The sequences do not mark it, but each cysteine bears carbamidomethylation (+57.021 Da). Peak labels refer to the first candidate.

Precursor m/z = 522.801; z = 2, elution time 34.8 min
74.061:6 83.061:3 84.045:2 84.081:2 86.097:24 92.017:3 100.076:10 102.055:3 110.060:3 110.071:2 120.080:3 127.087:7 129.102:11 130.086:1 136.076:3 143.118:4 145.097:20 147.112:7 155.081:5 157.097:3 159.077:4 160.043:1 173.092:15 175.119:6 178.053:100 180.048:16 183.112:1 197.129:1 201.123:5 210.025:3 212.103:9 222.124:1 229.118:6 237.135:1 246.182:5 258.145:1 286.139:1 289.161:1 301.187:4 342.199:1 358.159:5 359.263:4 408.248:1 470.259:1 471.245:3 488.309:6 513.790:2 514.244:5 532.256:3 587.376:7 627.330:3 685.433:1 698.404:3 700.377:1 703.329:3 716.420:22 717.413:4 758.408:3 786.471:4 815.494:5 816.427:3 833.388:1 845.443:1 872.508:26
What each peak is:
  74.061 immonium T
  84.045 immonium E-H2O
  84.081 immonium K-NH3
  86.097 immonium L/I
  102.055 immonium E
  129.102 y1-H2O
  130.086 y1-NH3
  145.097 a2
  147.112 y1
  155.081 b2-H2O
  173.092 b2
  212.103 b3-H2O
  246.182 y2
  258.145 TGV internal
  286.139 GVE internal
  358.159 EVE internal
  359.263 y3
  408.248 y7++
  471.245 EVEI internal
  488.309 y4
  513.790 parent-H2O++
  587.376 y5
  698.404 y6-H2O
  716.420 y6
  815.494 y7
  872.508 y8
Best candidate: ATGVEVEIVK 99%
Formula: C46H81N11O16
Intensity explained: 47%
Neutral mass: 1043.587 Da

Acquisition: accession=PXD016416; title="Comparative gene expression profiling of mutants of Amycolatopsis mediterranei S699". Sampled organism(s): Amycolatopsis mediterranei S699. Sample conditions: material: cells. enzyme=trypsin. Note that the instrument was Q Exactive.